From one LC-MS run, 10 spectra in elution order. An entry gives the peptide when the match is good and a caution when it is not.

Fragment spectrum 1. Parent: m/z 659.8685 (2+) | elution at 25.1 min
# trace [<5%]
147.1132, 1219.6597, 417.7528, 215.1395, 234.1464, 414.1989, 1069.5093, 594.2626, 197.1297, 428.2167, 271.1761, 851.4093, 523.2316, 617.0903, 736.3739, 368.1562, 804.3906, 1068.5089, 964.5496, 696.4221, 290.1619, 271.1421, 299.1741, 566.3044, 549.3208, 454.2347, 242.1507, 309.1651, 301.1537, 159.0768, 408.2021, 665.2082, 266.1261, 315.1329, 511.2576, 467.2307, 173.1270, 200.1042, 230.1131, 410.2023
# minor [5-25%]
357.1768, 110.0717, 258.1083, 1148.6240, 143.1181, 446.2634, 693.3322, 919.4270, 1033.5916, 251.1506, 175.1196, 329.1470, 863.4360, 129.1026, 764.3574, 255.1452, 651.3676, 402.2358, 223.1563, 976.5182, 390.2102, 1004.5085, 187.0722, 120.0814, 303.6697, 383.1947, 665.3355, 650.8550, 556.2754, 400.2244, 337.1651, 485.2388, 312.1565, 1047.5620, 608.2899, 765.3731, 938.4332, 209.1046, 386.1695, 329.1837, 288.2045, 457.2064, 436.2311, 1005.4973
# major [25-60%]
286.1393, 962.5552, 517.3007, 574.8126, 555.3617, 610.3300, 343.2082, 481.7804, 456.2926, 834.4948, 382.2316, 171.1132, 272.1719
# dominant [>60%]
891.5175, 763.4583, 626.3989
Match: VADAAGAHAVIAPR
Probability correct: 99%
Theoretical neutral mass: 1317.7153 Da
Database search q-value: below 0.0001
Neutral mass: 1317.722 Da
Fragment ions: 891.5175 -> y9+ | 763.4583 -> y7+ | 626.3989 -> y6+ | 286.1393 -> b3+ | 962.5552 -> y10+ | 517.3007 -> y11++ | 574.8126 -> y12++ | 555.3617 -> y5+ | 610.3300 -> y13++ | 343.2082 -> y3+ | 481.7804 -> y10++ | 456.2926 -> y4+ | 834.4948 -> y8+ | 382.2316 -> y7++ | 171.1132 -> b2+ | 272.1719 -> y2+ | 357.1768 -> b4+ | 110.0717 -> immonium H | 258.1083 -> int. ADA | 1148.6240 -> y12+ | 143.1181 -> a2+ | 446.2634 -> y9++ | 693.3322 -> b8+ | 1033.5916 -> y11+ | 175.1196 -> y1+ | 329.1470 -> int. ADAA | 863.4360 -> b10+ | 764.3574 -> b9+ | 255.1452 -> y2-NH3+ | 976.5182 -> b11+ | 187.0722 -> int. AD | 665.3355 -> a8+ | 650.8550 -> precursor-H2O++ | 556.2754 -> b7+ | 337.1651 -> int. AGAH | 485.2388 -> b6+ | 1047.5620 -> b12+ | 209.1046 -> int. AH | 329.1837 -> a4+ | 1219.6597 -> y13+ | 417.7528 -> y8++ | 428.2167 -> b5+ | 736.3739 -> a9+ | 271.1421 -> int. AAGA | 566.3044 -> y12-NH3++ | 159.0768 -> int. AD-CO | 266.1261 -> int. GAH | 315.1329 -> int. DAAG | 467.2307 -> b6-H2O+ | 200.1042 -> int. AAG | 410.2023 -> b5-H2O+

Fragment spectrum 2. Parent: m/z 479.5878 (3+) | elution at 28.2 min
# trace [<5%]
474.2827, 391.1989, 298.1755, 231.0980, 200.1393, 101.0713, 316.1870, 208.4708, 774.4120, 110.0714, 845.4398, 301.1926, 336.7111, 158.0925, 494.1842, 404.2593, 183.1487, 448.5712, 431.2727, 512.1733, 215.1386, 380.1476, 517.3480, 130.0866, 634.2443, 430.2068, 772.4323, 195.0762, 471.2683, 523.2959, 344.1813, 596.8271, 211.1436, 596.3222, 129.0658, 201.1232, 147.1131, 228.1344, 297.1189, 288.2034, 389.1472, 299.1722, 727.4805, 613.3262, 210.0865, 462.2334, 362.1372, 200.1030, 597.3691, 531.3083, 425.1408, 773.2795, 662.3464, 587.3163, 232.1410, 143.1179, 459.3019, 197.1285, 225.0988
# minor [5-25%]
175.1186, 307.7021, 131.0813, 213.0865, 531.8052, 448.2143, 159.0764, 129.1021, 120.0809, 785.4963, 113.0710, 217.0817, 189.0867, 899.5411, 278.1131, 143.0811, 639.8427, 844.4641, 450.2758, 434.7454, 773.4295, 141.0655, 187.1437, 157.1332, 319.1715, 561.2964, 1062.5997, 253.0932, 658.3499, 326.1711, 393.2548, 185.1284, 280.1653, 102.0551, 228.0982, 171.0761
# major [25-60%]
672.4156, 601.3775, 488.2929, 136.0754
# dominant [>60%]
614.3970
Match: GTSEYNLALGQKR
Probability correct: 99%
Theoretical neutral mass: 1435.7419 Da
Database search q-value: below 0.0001
Neutral mass: 1435.742 Da
Fragment ions: 672.4156 -> y6+ | 601.3775 -> y5+ | 488.2929 -> y4+ | 136.0754 -> immonium Y | 175.1186 -> y1+ | 131.0813 -> a2+ | 531.8052 -> y9++ | 159.0764 -> b2+ | 785.4963 -> y7+ | 899.5411 -> y8+ | 639.8427 -> y11++ | 450.2758 -> y8++ | 141.0655 -> b2-H2O+ | 1062.5997 -> y9+ | 393.2548 -> y7++ | 102.0551 -> immonium E | 228.0982 -> b3-H2O+ | 391.1989 -> int. YNL | 101.0713 -> immonium Q | 301.1926 -> y5++ | 336.7111 -> y6++ | 158.0925 -> y1-NH3+ | 494.1842 -> int. SEYN | 431.2727 -> y3+ | 380.1476 -> int. SEY | 634.2443 -> b6-H2O+ | 471.2683 -> y4-NH3+ | 523.2959 -> y9-NH3++ | 596.8271 -> y10++ 13C | 596.3222 -> y10++ | 299.1722 -> int. NLA | 462.2334 -> int. YNLA | 362.1372 -> int. SEY-H2O | 587.3163 -> y10-H2O++
Probably co-isolated: DHGDSFNTLESGR (3+), giving 232.1410 -> y2+ | 253.0932 -> b2+ | 319.1715 -> y3+ | 425.1408 -> b4+ | 448.2143 -> y4+ | 512.1733 -> b5+ | 561.2964 -> y5+ | 662.3464 -> y6+ | 773.2795 -> b7+

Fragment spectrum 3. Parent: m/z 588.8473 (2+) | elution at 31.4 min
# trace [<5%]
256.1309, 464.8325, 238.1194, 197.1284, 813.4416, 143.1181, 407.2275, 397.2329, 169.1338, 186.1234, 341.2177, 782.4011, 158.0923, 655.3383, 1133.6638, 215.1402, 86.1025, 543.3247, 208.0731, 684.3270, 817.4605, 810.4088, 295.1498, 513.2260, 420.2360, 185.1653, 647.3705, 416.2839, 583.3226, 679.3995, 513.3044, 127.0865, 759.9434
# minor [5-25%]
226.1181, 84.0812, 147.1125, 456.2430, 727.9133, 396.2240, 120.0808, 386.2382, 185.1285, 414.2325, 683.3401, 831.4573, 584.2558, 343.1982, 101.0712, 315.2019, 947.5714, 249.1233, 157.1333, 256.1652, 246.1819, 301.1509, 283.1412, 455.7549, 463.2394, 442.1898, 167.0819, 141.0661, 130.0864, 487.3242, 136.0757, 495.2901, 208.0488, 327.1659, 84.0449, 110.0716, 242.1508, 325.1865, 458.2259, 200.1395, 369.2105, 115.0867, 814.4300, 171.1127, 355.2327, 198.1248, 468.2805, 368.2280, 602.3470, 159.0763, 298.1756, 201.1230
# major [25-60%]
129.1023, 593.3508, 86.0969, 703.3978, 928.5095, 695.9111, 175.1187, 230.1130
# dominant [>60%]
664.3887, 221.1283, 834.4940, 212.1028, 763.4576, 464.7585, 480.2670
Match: GTALAVALPAHR
Probability correct: 99%
Theoretical neutral mass: 1175.6775 Da
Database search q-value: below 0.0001
Neutral mass: 1175.680 Da
Fragment ions: 664.3887 -> y6+ | 834.4940 -> y8+ | 212.1028 -> b3-H2O+ | 763.4576 -> y7+ | 480.2670 -> y4+ | 593.3508 -> y5+ | 86.0969 -> immonium L/I | 175.1187 -> y1+ | 230.1130 -> b3+ | 396.2240 -> b5-H2O+ | 386.2382 -> a5+ | 185.1285 -> int. AL | 414.2325 -> b5+ | 343.1982 -> b4+ | 315.2019 -> a4+ | 947.5714 -> y9+ | 157.1333 -> int. AL-CO | 256.1652 -> int. ALA | 463.2394 -> y4-NH3+ | 141.0661 -> b2-H2O+ | 495.2901 -> b6-H2O+ | 110.0716 -> immonium H | 242.1508 -> int. AVA | 325.1865 -> b4-H2O+ | 171.1127 -> int. AV | 355.2327 -> int. ALAV | 159.0763 -> b2+ | 143.1181 -> int. AV-CO | 158.0923 -> y1-NH3+ | 817.4605 -> y8-NH3+ | 295.1498 -> y2-NH3+ | 513.3044 -> b6+

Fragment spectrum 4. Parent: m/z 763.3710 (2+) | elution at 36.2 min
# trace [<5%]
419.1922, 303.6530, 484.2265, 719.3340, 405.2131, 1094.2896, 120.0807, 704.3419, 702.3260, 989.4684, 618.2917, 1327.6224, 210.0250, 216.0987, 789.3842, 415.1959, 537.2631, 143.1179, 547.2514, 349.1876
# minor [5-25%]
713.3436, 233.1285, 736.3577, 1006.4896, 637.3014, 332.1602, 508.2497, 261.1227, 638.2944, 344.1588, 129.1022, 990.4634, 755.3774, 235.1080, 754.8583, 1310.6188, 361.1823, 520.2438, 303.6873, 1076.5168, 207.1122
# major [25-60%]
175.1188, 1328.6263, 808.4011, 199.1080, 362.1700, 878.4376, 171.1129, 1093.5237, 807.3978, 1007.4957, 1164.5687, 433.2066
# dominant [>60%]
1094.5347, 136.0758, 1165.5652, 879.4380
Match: TPYASQAAVEFADR
Probability correct: 99%
Theoretical neutral mass: 1524.7209 Da
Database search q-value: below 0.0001
Neutral mass: 1524.727 Da
Fragment ions: 136.0758 -> immonium Y | 175.1188 -> y1+ | 199.1080 -> b2+ | 362.1700 -> b3+ | 878.4376 -> y8+ | 171.1129 -> a2+ | 1093.5237 -> y10+ | 807.3978 -> y7+ | 1164.5687 -> y11+ | 433.2066 -> b4+ | 233.1285 -> int. PY-CO | 736.3577 -> y6+ | 1006.4896 -> y9+ | 332.1602 -> int. PYA | 508.2497 -> y4+ | 261.1227 -> int. PY | 344.1588 -> b3-H2O+ | 235.1080 -> int. YA | 754.8583 -> precursor-NH3++ | 361.1823 -> y3+ | 520.2438 -> b5+ | 207.1122 -> int. YA-CO | 419.1922 -> int. PYAS | 719.3340 -> b7+ | 405.2131 -> a4+ | 120.0807 -> immonium F | 989.4684 -> y9-NH3+ | 1327.6224 -> y12+ | 216.0987 -> int. SQ | 789.3842 -> y7-H2O+ | 415.1959 -> b4-H2O+ | 547.2514 -> int. PYASQ

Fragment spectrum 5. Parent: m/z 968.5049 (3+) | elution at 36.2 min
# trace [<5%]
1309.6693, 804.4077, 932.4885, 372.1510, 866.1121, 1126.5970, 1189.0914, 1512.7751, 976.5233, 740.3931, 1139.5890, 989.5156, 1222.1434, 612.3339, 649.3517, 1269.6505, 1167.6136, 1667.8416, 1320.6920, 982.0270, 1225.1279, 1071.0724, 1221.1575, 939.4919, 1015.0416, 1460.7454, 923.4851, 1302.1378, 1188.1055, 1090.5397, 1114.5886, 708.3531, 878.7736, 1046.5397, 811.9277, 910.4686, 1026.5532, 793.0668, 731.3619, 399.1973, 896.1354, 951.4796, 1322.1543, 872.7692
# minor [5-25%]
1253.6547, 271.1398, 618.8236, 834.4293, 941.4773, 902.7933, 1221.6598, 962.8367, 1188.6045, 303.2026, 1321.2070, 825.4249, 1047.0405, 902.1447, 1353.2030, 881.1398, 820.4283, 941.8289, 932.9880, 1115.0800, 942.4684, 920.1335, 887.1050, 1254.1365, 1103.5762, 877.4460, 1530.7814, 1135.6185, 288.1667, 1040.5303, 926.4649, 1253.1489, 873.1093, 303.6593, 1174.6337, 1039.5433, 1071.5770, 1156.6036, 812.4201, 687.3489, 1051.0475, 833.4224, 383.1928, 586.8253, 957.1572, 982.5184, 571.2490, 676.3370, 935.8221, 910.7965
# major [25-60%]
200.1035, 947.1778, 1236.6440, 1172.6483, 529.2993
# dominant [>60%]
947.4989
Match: AQAQGDKLNLSLGFSHPVVHQM(ox)PEGVK
Probability correct: 99%
Theoretical neutral mass: 2902.4760 Da
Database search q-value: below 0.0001
Neutral mass: 2902.493 Da
Fragment ions: 200.1035 -> b2+ | 1236.6440 -> y11+ | 1172.6483 -> y11-CH4SO+ | 529.2993 -> y5+ | 1253.6547 -> y23++ 13C | 271.1398 -> b3+ | 618.8236 -> y11++ | 834.4293 -> b16++ | 1221.6598 -> b12-H2O+ | 962.8367 -> precursor-NH3+++ | 303.2026 -> y3+ | 825.4249 -> b16-H2O++ | 932.9880 -> y17++ | 1530.7814 -> b15+ | 1040.5303 -> y9+ | 926.4649 -> b9+ | 1253.1489 -> y23++ | 1039.5433 -> b10+ | 812.4201 -> b8+ | 687.3489 -> y12++ | 383.1928 -> int. PEGV | 586.8253 -> y11-CH4SO++ | 571.2490 -> b6+ | 676.3370 -> y6+ | 804.4077 -> y7+ | 932.4885 -> b18++ | 372.1510 -> int. AQGD | 1126.5970 -> b11+ | 1512.7751 -> b15-H2O+ | 976.5233 -> y9-CH4SO+ | 740.3931 -> y7-CH4SO+ | 1139.5890 -> y10+ | 989.5156 -> y18++ | 612.3339 -> y6-CH4SO+ | 1667.8416 -> b16+ | 982.0270 -> b19++ | 1221.1575 -> y23-CH4SO++ | 1460.7454 -> y13+ | 923.4851 -> b18-H2O++ | 1188.1055 -> b22++ | 1114.5886 -> b21++ | 708.3531 -> int. PVVHQM(ox) | 1046.5397 -> y19++ | 399.1973 -> b4+

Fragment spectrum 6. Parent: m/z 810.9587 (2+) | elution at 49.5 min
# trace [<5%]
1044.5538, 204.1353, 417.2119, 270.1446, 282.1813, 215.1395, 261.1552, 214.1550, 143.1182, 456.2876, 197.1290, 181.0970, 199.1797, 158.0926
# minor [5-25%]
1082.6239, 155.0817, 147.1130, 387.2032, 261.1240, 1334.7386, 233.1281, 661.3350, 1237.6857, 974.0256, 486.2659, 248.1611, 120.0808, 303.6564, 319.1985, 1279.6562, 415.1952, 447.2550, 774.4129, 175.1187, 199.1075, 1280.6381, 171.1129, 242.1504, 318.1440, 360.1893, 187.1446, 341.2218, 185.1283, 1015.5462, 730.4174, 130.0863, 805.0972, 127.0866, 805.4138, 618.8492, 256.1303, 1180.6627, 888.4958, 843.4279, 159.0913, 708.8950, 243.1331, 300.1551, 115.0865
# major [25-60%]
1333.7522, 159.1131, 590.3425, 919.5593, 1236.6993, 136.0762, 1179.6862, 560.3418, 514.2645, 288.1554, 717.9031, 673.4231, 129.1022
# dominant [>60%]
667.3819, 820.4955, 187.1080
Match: SVTPGPYVFILQATK
Probability correct: 99%
Theoretical neutral mass: 1619.8923 Da
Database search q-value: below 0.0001
Neutral mass: 1619.903 Da
Fragment ions: 667.3819 -> y12++ | 820.4955 -> y7+ | 187.1080 -> b2+ | 1333.7522 -> y12+ | 159.1131 -> a2+ | 590.3425 -> y10++ | 919.5593 -> y8+ | 1236.6993 -> y11+ | 136.0762 -> immonium Y | 1179.6862 -> y10+ | 560.3418 -> y5+ | 514.2645 -> int. PGPYV | 288.1554 -> b3+ | 717.9031 -> y13++ | 673.4231 -> y6+ | 129.1022 -> y1-H2O+ | 1082.6239 -> y9+ | 155.0817 -> int. PG | 147.1130 -> y1+ | 261.1240 -> int. PY | 233.1281 -> int. PY-CO | 661.3350 -> int. PGPYVF | 248.1611 -> y2+ | 120.0808 -> immonium F | 319.1985 -> y3+ | 415.1952 -> int. PGPY | 447.2550 -> y4+ | 199.1075 -> int. TP | 171.1129 -> int. TP-CO | 242.1504 -> int. LQ | 318.1440 -> int. GPY | 360.1893 -> int. PYV | 130.0863 -> y1-NH3+ | 127.0866 -> int. PG-CO | 618.8492 -> y11++ | 256.1303 -> int. TPG | 708.8950 -> y13-H2O++ | 417.2119 -> int. GPYV | 270.1446 -> b3-H2O+ | 214.1550 -> int. LQ-CO | 181.0970 -> int. TP-H2O

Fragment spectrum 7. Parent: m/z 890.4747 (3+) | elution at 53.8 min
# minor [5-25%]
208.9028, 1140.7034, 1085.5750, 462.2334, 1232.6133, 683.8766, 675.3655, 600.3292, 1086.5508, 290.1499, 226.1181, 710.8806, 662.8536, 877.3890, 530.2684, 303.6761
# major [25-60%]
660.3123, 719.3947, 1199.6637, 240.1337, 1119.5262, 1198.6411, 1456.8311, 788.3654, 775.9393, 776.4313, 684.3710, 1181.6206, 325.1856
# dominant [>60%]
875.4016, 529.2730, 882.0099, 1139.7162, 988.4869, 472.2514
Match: QALQIRPDYLPAALMLSQMGPAER
Probability correct: 65%
Next best: QALQLRPDYLPAALMLSQMGPAER - 25%
Neutral mass: 2668.402 Da
Fragment ions under the best match: 875.4016 -> y8+ | 529.2730 -> y5+ | 988.4869 -> y9+ | 472.2514 -> y4+ | 660.3123 -> y6+ | 719.3947 -> b13++ | 240.1337 -> int. PAA | 1119.5262 -> y10+ | 788.3654 -> y7+ | 775.9393 -> b14++ | 1181.6206 -> b10-NH3+ | 1085.5750 -> b9+ | 1232.6133 -> y11+ | 683.8766 -> b12++ | 675.3655 -> b12-NH3++ | 226.1181 -> int. GPA | 710.8806 -> b13-NH3++

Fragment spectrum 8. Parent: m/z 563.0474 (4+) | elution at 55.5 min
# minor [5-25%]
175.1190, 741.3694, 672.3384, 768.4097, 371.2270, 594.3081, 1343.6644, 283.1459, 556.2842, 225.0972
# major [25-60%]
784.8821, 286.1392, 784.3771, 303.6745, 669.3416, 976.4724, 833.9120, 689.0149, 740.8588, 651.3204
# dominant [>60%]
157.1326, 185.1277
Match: IALGDIVSHGFEELVNHKDR
Probability correct: 90%
Theoretical neutral mass: 2248.1600 Da
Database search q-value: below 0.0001
Neutral mass: 2248.160 Da
Fragment ions: 157.1326 -> a2+ | 185.1277 -> b2+ | 784.8821 -> y13++ 13C | 286.1392 -> int. LGD | 784.3771 -> y13++ | 669.3416 -> y5+ | 976.4724 -> y17++ | 833.9120 -> y14++ | 689.0149 -> y18+++ | 740.8588 -> y12++ | 651.3204 -> y17+++ | 175.1190 -> y1+ | 672.3384 -> y11++ | 768.4097 -> y6+ | 1343.6644 -> y11+ | 556.2842 -> y14+++ | 225.0972 -> int. SH

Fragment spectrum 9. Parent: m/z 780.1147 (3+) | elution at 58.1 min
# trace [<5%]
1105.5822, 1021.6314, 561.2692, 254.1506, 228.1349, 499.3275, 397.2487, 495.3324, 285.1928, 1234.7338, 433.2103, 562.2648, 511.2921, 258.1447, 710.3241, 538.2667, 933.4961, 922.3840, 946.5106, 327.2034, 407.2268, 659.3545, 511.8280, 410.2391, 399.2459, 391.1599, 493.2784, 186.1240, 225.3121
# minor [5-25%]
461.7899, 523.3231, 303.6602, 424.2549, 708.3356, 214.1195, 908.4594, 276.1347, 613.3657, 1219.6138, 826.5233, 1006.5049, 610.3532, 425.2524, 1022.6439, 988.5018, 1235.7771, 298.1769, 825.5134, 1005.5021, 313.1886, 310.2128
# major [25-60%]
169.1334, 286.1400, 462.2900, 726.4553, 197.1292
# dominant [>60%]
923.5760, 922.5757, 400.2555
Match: DGLFQFPTVVGGVVPVINVPGVK
Probability correct: 99%
Theoretical neutral mass: 2337.3097 Da
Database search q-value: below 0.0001
Neutral mass: 2337.322 Da
Fragment ions: 922.5757 -> y9+ | 400.2555 -> y4+ | 286.1400 -> b3+ | 462.2900 -> y9++ 13C | 726.4553 -> y7+ | 461.7899 -> y9++ | 523.3231 -> int. PVINV | 424.2549 -> int. PVIN | 708.3356 -> b6+ | 214.1195 -> int. VGG | 613.3657 -> y6+ | 298.1769 -> int. PTV | 825.5134 -> y8+ | 1005.5021 -> b9+ | 313.1886 -> int. VVGG | 310.2128 -> int. PVI | 1021.6314 -> y10+ | 561.2692 -> b5+ | 254.1506 -> int. VPG | 499.3275 -> y5+ | 285.1928 -> y3-H2O+ | 1234.7338 -> y13+ | 433.2103 -> b4+ | 258.1447 -> a3+ | 327.2034 -> int. VIN

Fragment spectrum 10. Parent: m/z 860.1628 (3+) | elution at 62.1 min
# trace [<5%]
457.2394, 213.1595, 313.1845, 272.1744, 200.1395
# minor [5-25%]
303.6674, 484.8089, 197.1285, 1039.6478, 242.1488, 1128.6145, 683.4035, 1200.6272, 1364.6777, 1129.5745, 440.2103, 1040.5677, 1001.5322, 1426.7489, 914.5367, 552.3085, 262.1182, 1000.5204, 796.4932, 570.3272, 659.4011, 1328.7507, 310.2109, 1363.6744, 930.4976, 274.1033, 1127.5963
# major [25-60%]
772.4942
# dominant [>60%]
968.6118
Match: TGANLLLLDEISEGLAPVIVQTLAK
Probability correct: 90%
Theoretical neutral mass: 2577.4629 Da
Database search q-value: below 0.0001
Neutral mass: 2577.467 Da
Fragment ions: 968.6118 -> y9+ | 772.4942 -> y7+ | 484.8089 -> y9++ | 197.1285 -> int. PV | 1039.6478 -> y10+ | 242.1488 -> int. GLA | 683.4035 -> b7+ | 440.2103 -> b5-NH3+ | 1040.5677 -> b10+ | 1426.7489 -> b14+ | 552.3085 -> b6-H2O+ | 796.4932 -> b8+ | 570.3272 -> b6+ | 659.4011 -> y6+ | 310.2109 -> int. PVI | 274.1033 -> int. SEG | 457.2394 -> b5+ | 213.1595 -> int. VI | 200.1395 -> y2-H2O+

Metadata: Sample organism: Burkholderia sp. H5.7(2011). The peptides result from digestion with trypsin. Spectra were acquired on Q Exactive.